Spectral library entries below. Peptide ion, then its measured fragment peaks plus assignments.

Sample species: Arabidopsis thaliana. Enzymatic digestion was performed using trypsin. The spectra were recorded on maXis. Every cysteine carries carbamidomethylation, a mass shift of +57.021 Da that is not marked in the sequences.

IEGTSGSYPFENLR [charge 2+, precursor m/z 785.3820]
243.134	85	b2
258.145	143	?
270.144	68	?
288.156	92	?
300.152	85	b3
312.159	55	?
329.182	103	?
356.189	131	?
358.204	53	?
364.163	58	?
377.185	62	?
382.211	71	?
383.199	79	?
398.203	66	?
400.220	75	?
401.201	134	b4
417.245	79	?
426.243	87	?
427.229	84	?
433.206	83	?
451.205	54	?
453.245	123	?
470.227	84	b5-H2O
471.257	154	?
473.195	71	?
488.286	59	?
510.289	56	?
519.245	60	?
524.281	115	?
531.290	53	y4
539.327	82	?
542.292	79	?
545.257	81	b6
560.276	63	?
563.230	58	?
569.258	53	?
584.781	76	?
588.292	60	?
591.271	53	?
594.816	95	?
596.270	54	?
599.331	60	?
610.811	80	?
614.286	140	?
620.842	60	?
632.283	52	b7
640.338	60	?
655.307	71	y12-H2O(2+)
662.339	56	?
664.317	332	y12(2+)
671.318	61	?
675.321	143	?
682.262	58	?
684.323	151	?
684.365	70	?
698.379	58	?
702.391	87	?
716.382	100	?
726.351	98	?
727.389	71	?
728.841	79	y13(2+)
732.375	68	?
745.397	64	?
754.414	131	?
754.789	57	?
760.337	77	?
762.916	58	?
766.379	107	?
767.353	96	a8
767.871	71	?
772.870	88	?
773.417	254	?
775.409	870	y6
775.871	571	?
777.337	171	b8-H2O
781.358	999	?
781.390	118	?
781.452	414	?
781.916	166	?
783.421	279	?
795.352	175	b8
866.388	77	?
874.461	285	?
905.420	129	?
919.474	56	?
938.474	161	y7
960.435	93	?
993.496	76	?
1002.519	176	?
1026.507	122	?
1036.497	75	?
1052.510	93	?
1082.527	144	y9
1083.529	163	y9 iso1
1117.549	253	?
1169.558	260	y10
1238.672	97	?
1327.624	94	y12
1328.629	105	y12 iso1
1367.638	110	?
Estimated confidence: 0.99